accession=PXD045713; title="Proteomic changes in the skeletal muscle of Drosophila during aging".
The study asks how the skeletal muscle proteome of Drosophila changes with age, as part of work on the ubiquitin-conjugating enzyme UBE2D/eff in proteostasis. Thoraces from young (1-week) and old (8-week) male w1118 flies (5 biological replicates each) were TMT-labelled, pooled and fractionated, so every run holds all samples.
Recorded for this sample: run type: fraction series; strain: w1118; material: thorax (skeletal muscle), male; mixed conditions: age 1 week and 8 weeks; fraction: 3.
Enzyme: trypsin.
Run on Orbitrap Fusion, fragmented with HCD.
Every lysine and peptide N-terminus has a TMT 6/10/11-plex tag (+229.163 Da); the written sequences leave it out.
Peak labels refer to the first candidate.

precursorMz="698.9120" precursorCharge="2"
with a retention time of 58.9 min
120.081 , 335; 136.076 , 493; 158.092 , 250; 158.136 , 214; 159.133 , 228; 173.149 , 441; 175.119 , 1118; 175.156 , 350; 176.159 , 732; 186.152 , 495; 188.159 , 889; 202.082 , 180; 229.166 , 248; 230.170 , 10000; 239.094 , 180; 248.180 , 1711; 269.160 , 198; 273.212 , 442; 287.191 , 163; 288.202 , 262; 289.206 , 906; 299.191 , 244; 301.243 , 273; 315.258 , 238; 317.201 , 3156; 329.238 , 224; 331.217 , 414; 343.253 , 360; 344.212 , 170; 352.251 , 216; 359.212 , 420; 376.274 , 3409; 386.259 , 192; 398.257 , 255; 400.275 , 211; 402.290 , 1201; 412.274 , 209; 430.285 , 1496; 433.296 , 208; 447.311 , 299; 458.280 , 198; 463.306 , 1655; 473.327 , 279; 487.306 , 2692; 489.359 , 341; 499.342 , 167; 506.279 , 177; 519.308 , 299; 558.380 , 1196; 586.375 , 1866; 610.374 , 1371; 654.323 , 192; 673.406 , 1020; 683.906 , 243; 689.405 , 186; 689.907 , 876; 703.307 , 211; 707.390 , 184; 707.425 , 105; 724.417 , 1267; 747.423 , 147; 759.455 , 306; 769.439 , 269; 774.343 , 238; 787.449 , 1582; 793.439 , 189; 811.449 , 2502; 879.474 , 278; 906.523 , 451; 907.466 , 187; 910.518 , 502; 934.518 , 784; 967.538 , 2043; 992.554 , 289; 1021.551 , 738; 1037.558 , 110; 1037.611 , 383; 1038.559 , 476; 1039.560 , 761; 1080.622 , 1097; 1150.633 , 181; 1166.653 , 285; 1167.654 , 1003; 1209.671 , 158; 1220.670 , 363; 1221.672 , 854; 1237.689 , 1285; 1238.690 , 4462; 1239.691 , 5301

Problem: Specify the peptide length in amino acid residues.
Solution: 9 amino acid residues.

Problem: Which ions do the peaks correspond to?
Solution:
y1 +K 376.274
y2 +S 463.306
y3 +F 610.374
y4 +N 724.417
y5 +S 811.449
y6 +V 910.518
y7 +G 967.538
y8 +I 1080.622
b1 +S 317.201
b2 +I 430.285
b3 +G 487.306
b4 +V 586.375
b5 +S 673.406
b6 +N 787.449
b7 +F 934.518
b8 +S 1021.551
y4-NH3 707.390
y5-H2O 793.439
b2-H2O 412.274
b6-H2O 769.439
a1 289.206
a2 402.290
a4 558.380
a6 759.455
a7 906.523
precursor-H2O^2 689.907
SN internal 202.082
imm. F 120.081
intact tag 230.170

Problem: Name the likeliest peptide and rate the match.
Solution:
  SIGVSNFSK, probability 99%

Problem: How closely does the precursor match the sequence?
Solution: The error is -2.4 ppm, given a calculated m/z of 698.9137.

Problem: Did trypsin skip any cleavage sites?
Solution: None present.

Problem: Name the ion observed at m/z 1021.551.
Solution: The ion b8 gives the peak at m/z 1021.551; it corresponds to the first 8 residues (SIGVSNFS), charge 1+.